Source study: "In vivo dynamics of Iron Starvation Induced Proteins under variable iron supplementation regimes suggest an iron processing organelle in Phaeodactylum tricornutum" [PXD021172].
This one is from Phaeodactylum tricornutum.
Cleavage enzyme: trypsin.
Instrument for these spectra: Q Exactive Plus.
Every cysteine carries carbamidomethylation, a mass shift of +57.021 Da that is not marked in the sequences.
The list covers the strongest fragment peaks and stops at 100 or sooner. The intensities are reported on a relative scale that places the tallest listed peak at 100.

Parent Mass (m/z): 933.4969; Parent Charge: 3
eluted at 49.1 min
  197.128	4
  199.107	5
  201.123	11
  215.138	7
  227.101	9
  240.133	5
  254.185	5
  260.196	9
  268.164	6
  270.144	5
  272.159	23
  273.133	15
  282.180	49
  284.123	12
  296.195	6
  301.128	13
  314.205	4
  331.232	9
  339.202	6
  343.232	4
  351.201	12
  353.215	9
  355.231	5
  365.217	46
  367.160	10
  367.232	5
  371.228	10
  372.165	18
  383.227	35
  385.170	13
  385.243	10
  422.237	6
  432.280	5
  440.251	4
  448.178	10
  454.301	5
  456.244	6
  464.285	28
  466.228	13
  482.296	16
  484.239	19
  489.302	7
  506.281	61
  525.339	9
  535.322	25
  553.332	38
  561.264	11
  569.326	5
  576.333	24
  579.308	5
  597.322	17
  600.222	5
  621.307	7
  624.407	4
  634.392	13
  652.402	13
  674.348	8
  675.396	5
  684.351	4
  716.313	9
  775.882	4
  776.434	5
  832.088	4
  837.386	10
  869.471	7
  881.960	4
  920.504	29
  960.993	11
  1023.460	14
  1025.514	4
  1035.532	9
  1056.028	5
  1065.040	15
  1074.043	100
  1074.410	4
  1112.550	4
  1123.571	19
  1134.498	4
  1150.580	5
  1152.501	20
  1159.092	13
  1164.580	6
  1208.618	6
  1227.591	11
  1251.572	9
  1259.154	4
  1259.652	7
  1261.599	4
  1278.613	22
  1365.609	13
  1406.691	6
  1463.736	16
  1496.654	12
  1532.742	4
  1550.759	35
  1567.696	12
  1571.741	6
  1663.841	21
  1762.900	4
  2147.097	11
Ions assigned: 260.196: y2, 331.232: y3, 432.280: y4, 489.302: y5, 576.333: y6, 675.396: y7, 920.504: y10, 1035.532: y11, 1164.580: y12, 1278.613: y13, 1406.691: y14, 1463.736: y15, 1550.759: y16, 775.882: y16++, 1663.841: y17, 1762.900: y18, 881.960: y18++, 960.993: y20++, 1025.514: y21++, 2147.097: y22, 1074.043: y22++, 1123.571: y23++, 1159.092: y24++, 1208.618: y25++, 1259.154: y26++, 282.180: b3, 383.227: b4, 482.296: b5, 553.332: b6, 652.402: b7, 314.205: y3-NH3, 1261.599: y13-NH3, 1532.742: y16-H2O, 1065.040: y22-H2O++, 1150.580: y24-NH3++, 365.217: b4-H2O, 464.285: b5-H2O, 535.322: b6-H2O, 634.392: b7-H2O, 254.185: a3, 355.231: a4, 454.301: a5, 525.339: a6, 624.407: a7, 197.128: int VP, 199.107: int PE-CO, 201.123: int TV, 215.138: int LT, 227.101: int PE, 268.164: int AVP, 272.159: int TVA, 284.123: int PEG, 367.232: int VAVP, 371.228: int TVAV, 385.170: int PEGT, 385.243: int ALTV, 484.239: int PEGTV, 597.322: int PEGTVI, 1259.652: y26++ M+1
Peptide matches:
- PALTVAVPEGTVISGKNEDGSTVSGTALK, confident, 99%
Modified residues: none
Formula: C120H204N32O44
Theoretical neutral mass: 2797.4709 Da
Mass error: -0.7 ppm
Backbone bonds with an ion: 22 of 28
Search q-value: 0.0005
Neutral mass: 2797.469 Da